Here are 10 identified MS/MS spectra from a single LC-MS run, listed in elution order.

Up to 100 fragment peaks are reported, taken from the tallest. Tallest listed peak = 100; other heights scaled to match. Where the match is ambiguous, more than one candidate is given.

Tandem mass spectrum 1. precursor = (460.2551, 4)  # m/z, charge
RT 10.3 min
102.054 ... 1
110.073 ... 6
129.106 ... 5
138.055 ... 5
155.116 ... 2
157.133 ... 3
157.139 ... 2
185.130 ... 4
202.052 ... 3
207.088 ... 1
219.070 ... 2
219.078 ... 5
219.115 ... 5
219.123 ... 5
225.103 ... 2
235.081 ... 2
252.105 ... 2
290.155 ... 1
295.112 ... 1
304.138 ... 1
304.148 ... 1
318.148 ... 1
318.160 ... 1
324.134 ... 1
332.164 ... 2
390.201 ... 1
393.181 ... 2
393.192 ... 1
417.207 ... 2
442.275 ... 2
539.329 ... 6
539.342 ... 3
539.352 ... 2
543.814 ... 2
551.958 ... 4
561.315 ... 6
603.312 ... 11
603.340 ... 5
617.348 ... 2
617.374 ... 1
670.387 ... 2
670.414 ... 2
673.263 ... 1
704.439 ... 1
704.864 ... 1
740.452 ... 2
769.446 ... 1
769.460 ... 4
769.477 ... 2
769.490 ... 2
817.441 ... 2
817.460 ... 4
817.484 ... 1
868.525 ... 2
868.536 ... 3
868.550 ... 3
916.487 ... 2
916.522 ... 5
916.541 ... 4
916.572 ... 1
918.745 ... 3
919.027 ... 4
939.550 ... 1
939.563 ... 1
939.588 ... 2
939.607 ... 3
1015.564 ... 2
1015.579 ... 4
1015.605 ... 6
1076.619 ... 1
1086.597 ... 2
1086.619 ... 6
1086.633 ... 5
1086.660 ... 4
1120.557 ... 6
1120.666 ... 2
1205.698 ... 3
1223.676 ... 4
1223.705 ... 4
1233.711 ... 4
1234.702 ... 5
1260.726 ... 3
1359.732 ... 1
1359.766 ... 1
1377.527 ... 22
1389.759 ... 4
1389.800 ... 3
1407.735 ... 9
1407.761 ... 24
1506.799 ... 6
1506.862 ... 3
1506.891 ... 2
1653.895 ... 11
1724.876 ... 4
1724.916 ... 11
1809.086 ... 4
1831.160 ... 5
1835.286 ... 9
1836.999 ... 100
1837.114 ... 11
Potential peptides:
1. LAM[Oxidation]VPSHAVVARTVGGKE (99%)
Precursor mass error: +1.8 ppm | Measured neutral mass: 1836.991 Da | Residues the ladder does not order: P5-S6, A11-V14, G15-E18
Fragment matches:
390.201 y4
817.460 y8
916.522 y9 +V
1015.579 y10 +V
1086.633 y11 +A
543.814 y11^2
1223.676 y12 +H
1407.761 y14 +PS
1506.862 y15 +V
1653.895 y16 +M[Oxidation]
551.958 y16^3
1724.916 y17 +A
185.130 b2 +LA
332.164 b3 +M[Oxidation]
1205.698 y12-H2O
603.340 y12-H2O^2
1389.759 y14-H2O
157.133 a2
318.148 int(AM[Oxidation]V)
393.192 int(PSHA)
102.054 E immonium
110.073 H immonium

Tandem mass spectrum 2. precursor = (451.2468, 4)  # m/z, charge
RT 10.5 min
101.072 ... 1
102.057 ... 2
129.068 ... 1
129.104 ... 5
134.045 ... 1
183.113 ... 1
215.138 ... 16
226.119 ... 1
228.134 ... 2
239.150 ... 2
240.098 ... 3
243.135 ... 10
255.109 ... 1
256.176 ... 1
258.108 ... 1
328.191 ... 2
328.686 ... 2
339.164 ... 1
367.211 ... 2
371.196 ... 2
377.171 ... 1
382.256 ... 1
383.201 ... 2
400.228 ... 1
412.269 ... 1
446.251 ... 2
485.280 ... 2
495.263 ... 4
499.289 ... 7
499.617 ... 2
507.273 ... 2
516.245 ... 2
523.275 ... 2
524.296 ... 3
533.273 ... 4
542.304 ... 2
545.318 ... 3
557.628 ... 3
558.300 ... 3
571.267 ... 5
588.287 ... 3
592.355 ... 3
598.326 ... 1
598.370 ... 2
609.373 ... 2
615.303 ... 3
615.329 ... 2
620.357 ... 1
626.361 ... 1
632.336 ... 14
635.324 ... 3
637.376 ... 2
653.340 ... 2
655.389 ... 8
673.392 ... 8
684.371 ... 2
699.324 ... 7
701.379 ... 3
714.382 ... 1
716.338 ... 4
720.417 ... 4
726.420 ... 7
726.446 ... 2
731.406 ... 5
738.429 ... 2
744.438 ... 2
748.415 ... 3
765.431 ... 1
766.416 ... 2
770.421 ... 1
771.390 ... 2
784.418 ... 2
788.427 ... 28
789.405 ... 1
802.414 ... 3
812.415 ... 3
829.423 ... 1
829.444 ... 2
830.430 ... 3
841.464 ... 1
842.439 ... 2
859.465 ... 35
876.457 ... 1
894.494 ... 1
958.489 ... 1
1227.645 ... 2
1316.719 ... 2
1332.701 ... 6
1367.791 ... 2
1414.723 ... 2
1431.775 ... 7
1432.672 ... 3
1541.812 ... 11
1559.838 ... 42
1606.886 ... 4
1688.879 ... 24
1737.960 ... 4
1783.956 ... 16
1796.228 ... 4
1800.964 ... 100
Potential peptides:
1. LEQVRM[Oxidation]GIAGVVRDKD (99%)
Precursor mass error: +3.6 ppm | Measured neutral mass: 1800.958 Da | Residues the ladder does not order: M6-G7, D14-K15
Fragment matches:
134.045 y1 +D
377.171 y3 +DK
533.273 y4 +R
632.336 y5 +V
731.406 y6 +V
788.427 y7 +G
859.465 y8 +A
1332.701 y12
1431.775 y13 +V
1559.838 y14 +Q
1688.879 y15 +E
243.135 b2 +LE
371.196 b3 +Q
626.361 b5 +VR
830.430 b7 +M[Oxidation]G
516.245 y4-NH3
615.303 y5-NH3
714.382 y6-NH3
770.421 y7-H2O
771.390 y7-NH3
841.464 y8-H2O
842.439 y8-NH3
1541.812 y14-H2O
812.415 b7-H2O
215.138 a2
598.370 a5
228.134 int(QV)
240.098 int(EQ-H2O)
256.176 int(VR)
258.108 int(EQ)
400.228 int(RDK)
412.269 int(GVVR)
101.072 Q immonium

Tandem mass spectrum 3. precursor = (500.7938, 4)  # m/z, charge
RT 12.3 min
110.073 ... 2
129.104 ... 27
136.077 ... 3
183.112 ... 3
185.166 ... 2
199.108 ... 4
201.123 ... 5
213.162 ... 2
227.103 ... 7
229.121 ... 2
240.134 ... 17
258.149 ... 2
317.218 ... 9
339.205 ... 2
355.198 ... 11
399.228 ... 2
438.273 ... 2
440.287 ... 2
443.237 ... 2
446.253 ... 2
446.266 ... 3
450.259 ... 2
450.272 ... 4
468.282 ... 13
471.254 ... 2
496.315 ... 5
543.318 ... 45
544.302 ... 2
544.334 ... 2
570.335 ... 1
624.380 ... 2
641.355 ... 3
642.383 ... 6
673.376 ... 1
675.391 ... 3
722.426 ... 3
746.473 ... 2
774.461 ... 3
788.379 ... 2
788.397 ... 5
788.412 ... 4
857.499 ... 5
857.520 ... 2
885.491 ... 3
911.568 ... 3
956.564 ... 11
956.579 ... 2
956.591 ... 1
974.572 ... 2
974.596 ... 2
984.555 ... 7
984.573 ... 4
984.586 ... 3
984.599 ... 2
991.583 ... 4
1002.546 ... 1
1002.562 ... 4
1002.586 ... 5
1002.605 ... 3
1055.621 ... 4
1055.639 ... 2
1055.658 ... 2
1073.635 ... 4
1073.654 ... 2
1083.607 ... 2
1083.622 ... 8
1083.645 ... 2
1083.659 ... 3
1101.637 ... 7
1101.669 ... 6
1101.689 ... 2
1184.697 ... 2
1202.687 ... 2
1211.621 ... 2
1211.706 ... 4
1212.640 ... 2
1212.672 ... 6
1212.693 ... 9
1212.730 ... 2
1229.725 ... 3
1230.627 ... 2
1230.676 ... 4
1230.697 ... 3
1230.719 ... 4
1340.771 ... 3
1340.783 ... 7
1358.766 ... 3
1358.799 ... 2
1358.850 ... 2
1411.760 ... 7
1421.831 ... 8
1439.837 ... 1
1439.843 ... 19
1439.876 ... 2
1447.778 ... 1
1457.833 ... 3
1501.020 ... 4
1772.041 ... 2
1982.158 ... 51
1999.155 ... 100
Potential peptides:
1. EVKLRNYVVEKVPEKLG (99%)
Precursor mass error: -0.3 ppm | Measured neutral mass: 1999.146 Da | Residues the ladder does not order: K3-V8, K15-G17
Fragment matches:
317.218 y3 +KLG
446.266 y4 +E
543.318 y5 +P
642.383 y6 +V
450.259 y8^2 +EK
1772.041 y15
624.380 y16^3 +V
229.121 b2 +EV
1002.562 b8
1101.637 b9 +V
1230.676 b10 +E
1358.766 b11 +K
1457.833 b12 +V
339.205 b3-H2O
722.426 b6-H2O
885.491 b7-H2O
984.555 b8-H2O
1083.622 b9-H2O
1212.672 b10-H2O
1340.771 b11-H2O
1439.837 b12-H2O
201.123 a2
974.572 a8
1202.687 a10
355.198 int(PEK)
468.282 int(PEKL)
136.077 Y immonium

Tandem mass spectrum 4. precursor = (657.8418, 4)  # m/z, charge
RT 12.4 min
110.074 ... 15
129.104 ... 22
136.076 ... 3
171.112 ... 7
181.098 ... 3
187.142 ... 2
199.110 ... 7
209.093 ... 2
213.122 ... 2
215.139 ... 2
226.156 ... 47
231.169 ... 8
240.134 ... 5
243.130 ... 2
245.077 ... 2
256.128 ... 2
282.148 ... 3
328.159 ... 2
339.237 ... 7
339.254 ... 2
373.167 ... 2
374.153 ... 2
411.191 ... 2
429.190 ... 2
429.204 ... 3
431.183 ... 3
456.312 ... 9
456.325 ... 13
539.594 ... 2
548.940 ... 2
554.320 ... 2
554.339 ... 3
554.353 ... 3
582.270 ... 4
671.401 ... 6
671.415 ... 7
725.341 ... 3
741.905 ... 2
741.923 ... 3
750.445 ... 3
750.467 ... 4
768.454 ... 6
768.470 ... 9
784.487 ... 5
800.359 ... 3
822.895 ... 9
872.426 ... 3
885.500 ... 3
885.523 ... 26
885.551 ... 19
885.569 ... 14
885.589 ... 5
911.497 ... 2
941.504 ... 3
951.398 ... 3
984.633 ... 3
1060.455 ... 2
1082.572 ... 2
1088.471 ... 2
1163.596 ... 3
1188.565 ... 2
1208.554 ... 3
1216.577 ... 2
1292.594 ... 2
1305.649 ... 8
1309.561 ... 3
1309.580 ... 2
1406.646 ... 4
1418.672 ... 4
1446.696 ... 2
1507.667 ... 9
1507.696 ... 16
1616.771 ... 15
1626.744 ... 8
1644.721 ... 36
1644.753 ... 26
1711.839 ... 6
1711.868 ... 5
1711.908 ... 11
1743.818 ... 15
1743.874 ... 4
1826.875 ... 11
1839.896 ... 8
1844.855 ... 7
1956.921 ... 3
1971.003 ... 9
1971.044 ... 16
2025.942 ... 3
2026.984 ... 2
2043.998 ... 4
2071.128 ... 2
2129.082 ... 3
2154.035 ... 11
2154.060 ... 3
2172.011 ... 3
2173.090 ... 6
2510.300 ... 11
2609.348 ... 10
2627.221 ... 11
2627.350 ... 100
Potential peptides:
1. TPTEKDEYACRVNHVTLSQPKIV (90%)
Precursor mass error: +0.1 ppm | Measured neutral mass: 2627.338 Da | Residues the ladder does not order: T1-P2, T3-E4, K5-N13, S18-Q19, P20-K21, I22-V23
Fragment matches:
231.169 y2 +IV
456.312 y4 +PK
671.415 y6 +SQ
784.487 y7 +L
885.551 y8 +T
984.633 y9 +V
199.110 b2 +TP
429.204 b4 +TE
1507.696 b13
1644.753 b14 +H
822.895 b14^2
1743.818 b15 +V
872.426 b15^2
1844.855 b16 +T
2173.090 b19 +LSQ
2510.300 y22-NH3
181.098 b2-H2O
282.148 b3-H2O
411.191 b4-H2O
328.159 b6-NH3^2
1626.744 b14-H2O
1826.875 b16-H2O
2026.984 b18-H2O
171.112 a2
110.074 H immonium
136.076 Y immonium

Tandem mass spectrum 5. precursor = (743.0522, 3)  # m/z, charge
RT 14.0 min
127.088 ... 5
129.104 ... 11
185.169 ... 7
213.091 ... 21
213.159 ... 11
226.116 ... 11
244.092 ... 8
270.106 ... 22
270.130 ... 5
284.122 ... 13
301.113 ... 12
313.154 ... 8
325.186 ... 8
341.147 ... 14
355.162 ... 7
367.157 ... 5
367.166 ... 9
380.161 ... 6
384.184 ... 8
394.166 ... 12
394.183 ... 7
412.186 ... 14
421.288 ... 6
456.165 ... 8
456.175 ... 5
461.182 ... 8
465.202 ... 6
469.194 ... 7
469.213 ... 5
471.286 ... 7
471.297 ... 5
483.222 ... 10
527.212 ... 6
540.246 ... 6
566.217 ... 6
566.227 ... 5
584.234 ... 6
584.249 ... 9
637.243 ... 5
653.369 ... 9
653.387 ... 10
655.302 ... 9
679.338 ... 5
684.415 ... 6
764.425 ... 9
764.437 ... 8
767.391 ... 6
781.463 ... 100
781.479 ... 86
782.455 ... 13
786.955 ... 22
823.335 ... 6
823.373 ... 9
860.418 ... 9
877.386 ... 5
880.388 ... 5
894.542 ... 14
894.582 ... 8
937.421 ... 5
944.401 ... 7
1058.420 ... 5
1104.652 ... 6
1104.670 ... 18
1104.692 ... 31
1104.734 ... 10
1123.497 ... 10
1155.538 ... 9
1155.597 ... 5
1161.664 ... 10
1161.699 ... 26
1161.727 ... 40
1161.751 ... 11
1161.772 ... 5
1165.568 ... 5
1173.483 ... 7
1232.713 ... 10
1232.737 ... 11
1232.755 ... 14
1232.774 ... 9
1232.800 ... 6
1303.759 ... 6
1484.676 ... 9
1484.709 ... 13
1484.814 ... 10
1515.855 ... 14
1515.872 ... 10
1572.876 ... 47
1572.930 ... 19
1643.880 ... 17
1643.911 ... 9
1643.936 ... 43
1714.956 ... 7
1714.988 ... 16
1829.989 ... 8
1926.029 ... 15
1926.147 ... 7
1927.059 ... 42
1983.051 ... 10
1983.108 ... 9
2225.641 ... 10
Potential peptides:
1. GDAGPDAAGPDAAGPLLPGRPQVK (99%)
Precursor mass error: -2.0 ppm | Measured neutral mass: 2226.135 Da | Residues the ladder does not order: G1-A3, P10-D11, P15-L16, G19-R20, P21-K24
Fragment matches:
471.297 y4
684.415 y6 +GR
781.463 y7 +P
894.542 y8 +L
1104.692 y10 +PL
1161.699 y11 +G
1232.755 y12 +A
1303.759 y13 +A
1515.872 y15 +PD
1572.876 y16 +G
786.955 y16^2
1643.911 y17 +A
1714.956 y18 +A
1829.989 y19 +D
1927.059 y20 +P
244.092 b3 +GDA
301.113 b4 +G
584.234 b7 +PDA
764.437 y7-NH3
380.161 b5-H2O
566.217 b7-H2O
226.116 int(AGP)
270.106 int(GPD)
284.122 int(PDA)
325.186 int(PQV)
341.147 int(DAGP)
355.162 int(PDAA)

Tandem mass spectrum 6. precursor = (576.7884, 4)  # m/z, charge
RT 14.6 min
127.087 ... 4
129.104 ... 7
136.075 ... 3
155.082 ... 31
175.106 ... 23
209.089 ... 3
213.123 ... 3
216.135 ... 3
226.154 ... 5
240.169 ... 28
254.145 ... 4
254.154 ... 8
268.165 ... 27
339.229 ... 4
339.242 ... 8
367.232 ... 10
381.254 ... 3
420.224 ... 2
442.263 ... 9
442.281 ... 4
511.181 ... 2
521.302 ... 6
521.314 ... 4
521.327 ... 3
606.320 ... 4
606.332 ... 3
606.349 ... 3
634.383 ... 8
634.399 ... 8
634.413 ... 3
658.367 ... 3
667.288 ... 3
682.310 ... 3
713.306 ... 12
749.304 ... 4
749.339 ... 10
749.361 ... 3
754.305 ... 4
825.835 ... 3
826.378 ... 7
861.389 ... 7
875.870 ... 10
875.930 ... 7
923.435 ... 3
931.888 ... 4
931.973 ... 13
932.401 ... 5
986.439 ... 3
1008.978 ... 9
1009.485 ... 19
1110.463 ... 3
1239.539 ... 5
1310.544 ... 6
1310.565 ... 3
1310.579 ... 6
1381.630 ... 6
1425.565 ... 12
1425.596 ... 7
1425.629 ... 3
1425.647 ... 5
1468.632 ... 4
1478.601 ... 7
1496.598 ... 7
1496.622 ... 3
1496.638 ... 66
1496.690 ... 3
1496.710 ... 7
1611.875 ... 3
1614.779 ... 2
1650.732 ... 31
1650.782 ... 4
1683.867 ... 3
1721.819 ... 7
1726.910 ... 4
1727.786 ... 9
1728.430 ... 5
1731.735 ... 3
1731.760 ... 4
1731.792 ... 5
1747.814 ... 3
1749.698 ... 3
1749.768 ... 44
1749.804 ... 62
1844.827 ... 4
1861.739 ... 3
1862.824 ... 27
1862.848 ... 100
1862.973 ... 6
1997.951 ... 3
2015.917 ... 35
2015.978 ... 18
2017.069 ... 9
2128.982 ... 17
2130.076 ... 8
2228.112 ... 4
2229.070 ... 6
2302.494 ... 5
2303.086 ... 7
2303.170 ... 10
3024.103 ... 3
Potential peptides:
1. DGGGSHRKEGEEADAPGVIPGIVG (99%)
Precursor mass error: +4.5 ppm | Measured neutral mass: 2303.124 Da | Residues the ladder does not order: D1-H6, K8-E12, P16-G17, P20-G21
Fragment matches:
175.106 y2 +VG
442.263 y5 +PGI
511.181 b6
667.288 b7 +R
1239.539 b12
1310.579 b13 +A
1425.596 b14 +D
713.306 b14^2
1496.638 b15 +A
1650.732 b17 +PG
1749.768 b18 +V
1862.848 b19 +I
1008.978 b21^2 +PG
2229.070 b23 +IV
1478.601 b15-H2O
1731.760 b18-H2O
1844.827 b19-H2O
923.435 b19-NH3^2
1468.632 a15
268.165 int(IPG)
367.232 int(PGVI)
1009.485 b21^2 M+1

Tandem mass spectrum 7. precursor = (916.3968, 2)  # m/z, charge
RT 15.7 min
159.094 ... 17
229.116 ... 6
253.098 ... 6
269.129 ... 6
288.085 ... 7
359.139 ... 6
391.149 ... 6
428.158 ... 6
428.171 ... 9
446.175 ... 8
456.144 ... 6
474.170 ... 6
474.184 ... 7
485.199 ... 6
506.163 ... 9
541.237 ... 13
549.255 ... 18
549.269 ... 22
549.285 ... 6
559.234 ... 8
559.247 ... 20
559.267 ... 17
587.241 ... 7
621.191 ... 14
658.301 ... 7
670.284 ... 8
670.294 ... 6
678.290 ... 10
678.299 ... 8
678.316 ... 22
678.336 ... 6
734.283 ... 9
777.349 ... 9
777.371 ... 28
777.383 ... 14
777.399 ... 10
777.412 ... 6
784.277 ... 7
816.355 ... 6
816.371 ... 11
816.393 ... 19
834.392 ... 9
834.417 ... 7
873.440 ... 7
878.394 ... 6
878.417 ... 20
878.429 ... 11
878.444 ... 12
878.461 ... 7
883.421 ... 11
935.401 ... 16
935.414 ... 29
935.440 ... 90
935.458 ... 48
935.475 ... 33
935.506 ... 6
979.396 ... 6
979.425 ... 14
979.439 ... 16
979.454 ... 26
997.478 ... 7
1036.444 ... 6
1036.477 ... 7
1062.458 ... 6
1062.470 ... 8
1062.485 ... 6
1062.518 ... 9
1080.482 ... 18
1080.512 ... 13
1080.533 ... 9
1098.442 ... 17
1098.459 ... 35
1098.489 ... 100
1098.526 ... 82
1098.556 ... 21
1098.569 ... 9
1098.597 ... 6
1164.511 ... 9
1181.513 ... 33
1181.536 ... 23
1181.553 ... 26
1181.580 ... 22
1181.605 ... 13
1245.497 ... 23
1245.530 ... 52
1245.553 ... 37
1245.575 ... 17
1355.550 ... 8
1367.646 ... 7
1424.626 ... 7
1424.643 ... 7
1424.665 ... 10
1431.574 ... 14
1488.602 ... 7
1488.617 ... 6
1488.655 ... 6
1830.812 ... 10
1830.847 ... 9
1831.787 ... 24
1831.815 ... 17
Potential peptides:
1. IDDGWM[Oxidation]YGTVERTGDT (99%)
Precursor mass error: +3.3 ppm | Measured neutral mass: 1830.779 Da | Residues the ladder does not order: I1-D2, G4-W5, R12-T16
Fragment matches:
549.269 y5
678.299 y6 +E
777.371 y7 +V
878.417 y8 +T
935.440 y9 +G
1098.489 y10 +Y
1245.553 y11 +M[Oxidation]
1488.655 y13 +GW
229.116 b2 +ID
587.241 b5 +DGW
734.283 b6 +M[Oxidation]
1080.482 y10-H2O
541.237 y10-NH3^2
1181.536 y11-CH4SO
1424.643 y13-CH4SO
670.284 b6-CH4SO
559.247 a5
159.094 W immonium

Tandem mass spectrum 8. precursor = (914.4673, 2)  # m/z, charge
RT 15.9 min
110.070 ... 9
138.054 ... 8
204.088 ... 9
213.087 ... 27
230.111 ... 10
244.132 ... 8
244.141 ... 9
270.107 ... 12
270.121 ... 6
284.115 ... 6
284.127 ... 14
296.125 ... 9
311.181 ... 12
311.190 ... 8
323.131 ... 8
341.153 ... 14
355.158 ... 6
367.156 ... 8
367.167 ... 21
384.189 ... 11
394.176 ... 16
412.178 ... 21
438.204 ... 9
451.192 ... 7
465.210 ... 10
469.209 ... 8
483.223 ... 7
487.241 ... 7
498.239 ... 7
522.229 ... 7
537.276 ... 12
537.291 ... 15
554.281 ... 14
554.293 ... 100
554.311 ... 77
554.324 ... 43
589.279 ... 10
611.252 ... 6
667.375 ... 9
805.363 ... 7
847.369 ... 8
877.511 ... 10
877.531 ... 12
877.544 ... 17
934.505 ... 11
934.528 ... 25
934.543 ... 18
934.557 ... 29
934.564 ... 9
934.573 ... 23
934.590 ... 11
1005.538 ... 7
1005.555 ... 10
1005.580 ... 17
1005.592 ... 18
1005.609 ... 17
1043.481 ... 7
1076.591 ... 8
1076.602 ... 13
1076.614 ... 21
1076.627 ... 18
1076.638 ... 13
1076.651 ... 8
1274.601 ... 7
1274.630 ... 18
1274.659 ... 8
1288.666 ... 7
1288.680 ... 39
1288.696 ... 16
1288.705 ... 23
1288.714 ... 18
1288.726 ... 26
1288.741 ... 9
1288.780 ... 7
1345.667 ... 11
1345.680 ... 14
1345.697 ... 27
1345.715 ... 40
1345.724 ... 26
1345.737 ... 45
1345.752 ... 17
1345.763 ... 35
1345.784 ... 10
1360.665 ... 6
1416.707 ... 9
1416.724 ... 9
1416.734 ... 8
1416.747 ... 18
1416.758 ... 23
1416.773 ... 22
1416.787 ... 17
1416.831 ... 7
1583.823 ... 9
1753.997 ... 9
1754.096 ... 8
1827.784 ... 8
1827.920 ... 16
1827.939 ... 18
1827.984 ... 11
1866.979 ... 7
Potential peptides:
1. AGPDAAGPDAAGPLLPGRPQ (90%)
Precursor mass error: -4.1 ppm | Measured neutral mass: 1826.920 Da | Residues the ladder does not order: A1-A5, P8-D9, P13-L15, P16-R18, P19-Q20
Fragment matches:
244.132 y2 +PQ
554.311 y5 +PGR
877.531 y8 +PLL
934.543 y9 +G
1005.580 y10 +A
1076.627 y11 +A
1288.705 y13 +PD
1345.724 y14 +G
1416.758 y15 +A
412.178 b5
483.223 b6 +A
1274.630 b15
537.276 y5-NH3
323.131 b4-H2O
394.176 b5-H2O
465.210 b6-H2O
522.229 b7-H2O
805.363 b10-H2O
384.189 a5
1827.939 precursor
270.107 int(GPD)
284.127 int(PDA)
311.181 int(PGR)

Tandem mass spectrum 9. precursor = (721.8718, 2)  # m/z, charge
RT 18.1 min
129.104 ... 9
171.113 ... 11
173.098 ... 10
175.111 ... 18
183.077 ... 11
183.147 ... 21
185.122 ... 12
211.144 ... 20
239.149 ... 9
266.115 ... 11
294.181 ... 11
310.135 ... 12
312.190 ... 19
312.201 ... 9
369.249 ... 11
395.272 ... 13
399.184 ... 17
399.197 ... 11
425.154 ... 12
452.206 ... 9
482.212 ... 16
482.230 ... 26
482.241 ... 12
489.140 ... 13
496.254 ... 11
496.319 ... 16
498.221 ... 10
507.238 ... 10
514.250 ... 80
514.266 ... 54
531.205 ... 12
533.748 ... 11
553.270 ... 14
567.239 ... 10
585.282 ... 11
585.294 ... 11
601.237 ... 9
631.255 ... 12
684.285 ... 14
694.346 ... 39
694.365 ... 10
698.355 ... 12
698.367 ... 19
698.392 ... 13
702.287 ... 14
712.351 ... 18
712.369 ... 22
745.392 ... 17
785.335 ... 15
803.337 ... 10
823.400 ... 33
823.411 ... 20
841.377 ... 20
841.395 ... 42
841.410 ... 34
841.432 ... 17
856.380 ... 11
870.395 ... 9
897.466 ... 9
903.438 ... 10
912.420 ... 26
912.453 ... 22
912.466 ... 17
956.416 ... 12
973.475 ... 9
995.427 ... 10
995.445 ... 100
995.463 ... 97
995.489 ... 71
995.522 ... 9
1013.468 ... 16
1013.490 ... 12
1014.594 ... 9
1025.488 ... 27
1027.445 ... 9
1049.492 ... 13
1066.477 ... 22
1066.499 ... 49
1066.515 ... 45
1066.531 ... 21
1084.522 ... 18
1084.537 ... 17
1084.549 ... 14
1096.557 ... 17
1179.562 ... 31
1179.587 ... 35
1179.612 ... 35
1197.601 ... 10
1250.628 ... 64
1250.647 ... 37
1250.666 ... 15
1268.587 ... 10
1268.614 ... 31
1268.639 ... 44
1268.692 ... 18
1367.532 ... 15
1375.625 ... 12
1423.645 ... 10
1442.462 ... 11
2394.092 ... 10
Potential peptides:
1. LAPITSDPTEATAVG (90%)
Precursor mass error: -0.7 ppm | Measured neutral mass: 1441.729 Da | Residues the ladder does not order: L1-I4, S6-D7, P8-A11, V14-G15
Fragment matches:
175.111 y2 +VG
395.272 b4
496.319 b5 +T
698.367 b7 +SD
1096.557 b11
1197.601 b12 +T
1268.639 b13 +A
1179.587 b12-H2O
1250.628 b13-H2O

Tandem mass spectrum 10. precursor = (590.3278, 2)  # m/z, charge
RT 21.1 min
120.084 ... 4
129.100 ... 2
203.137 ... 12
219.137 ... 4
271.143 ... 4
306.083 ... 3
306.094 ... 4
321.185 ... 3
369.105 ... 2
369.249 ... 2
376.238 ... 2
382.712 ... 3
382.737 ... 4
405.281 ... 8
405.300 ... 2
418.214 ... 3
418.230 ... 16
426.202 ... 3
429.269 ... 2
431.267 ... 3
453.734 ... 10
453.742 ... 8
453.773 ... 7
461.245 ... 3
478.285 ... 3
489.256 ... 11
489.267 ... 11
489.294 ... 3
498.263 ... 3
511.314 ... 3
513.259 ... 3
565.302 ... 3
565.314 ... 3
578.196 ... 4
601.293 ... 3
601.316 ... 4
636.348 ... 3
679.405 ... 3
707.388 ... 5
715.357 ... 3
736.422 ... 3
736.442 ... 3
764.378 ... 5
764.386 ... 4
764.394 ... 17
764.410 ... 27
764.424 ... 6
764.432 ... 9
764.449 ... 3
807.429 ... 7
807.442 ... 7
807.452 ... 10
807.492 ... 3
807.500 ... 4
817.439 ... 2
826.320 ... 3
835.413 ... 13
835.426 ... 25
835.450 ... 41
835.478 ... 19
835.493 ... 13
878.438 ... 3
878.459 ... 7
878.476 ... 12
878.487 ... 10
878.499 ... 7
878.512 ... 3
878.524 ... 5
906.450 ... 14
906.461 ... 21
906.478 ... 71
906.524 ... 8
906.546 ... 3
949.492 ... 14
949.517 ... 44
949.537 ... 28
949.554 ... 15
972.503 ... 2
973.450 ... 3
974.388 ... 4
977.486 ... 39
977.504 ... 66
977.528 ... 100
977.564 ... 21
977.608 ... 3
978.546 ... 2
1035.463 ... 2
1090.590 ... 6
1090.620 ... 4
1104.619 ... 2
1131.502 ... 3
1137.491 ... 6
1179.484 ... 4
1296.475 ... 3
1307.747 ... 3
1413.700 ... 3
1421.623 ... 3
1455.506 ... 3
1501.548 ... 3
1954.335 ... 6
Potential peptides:
1. [Gln->pyro-Glu]-QPLRSAAGAAALA (99%)
Precursor mass error: +0.2 ppm | Measured neutral mass: 1178.641 Da | Residues the ladder does not order: Q1-R4
Fragment matches:
203.137 y2 +LA
478.285 b4
565.314 b5 +S
636.348 b6 +A
707.388 b7 +A
764.410 b8 +G
382.712 b8^2
835.450 b9 +A
418.230 b9^2
906.478 b10 +A
453.742 b10^2
977.528 b11 +A
489.267 b11^2
1090.590 b12 +L
461.245 b4-NH3
817.439 b9-H2O
807.452 a9
878.487 a10
271.143 int(AAGA)

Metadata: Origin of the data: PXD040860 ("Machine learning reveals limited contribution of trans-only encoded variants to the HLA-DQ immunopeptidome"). Species sampled: Homo sapiens. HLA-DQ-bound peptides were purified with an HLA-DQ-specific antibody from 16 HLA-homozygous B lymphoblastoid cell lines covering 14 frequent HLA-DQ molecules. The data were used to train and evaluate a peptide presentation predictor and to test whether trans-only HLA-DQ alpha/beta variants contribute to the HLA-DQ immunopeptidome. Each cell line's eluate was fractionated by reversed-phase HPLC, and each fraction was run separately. HLA-DQ affinity purification with SPVL3 antibody from cell pellets, acid elution, offline C18 RP-HPLC fractionation at pH 2 (2-min fractions), with iRT peptides added; nanoLC C18 gradient, TripleTOF 5600, positive mode IDA with CID. Sample details: run type: fraction series; strain: IHW09090; material: HLA-homozygous B lymphoblastoid cells; medium: RPMI with 15% fetal bovine serum and sodium pyruvate; extract: HLA-DQ-bound peptides (SPVL3 antibody affinity eluate); fraction: RP-HPLC fraction 20. No protease was used to prepare these peptides. Acquisition instrument: TripleTOF 5600.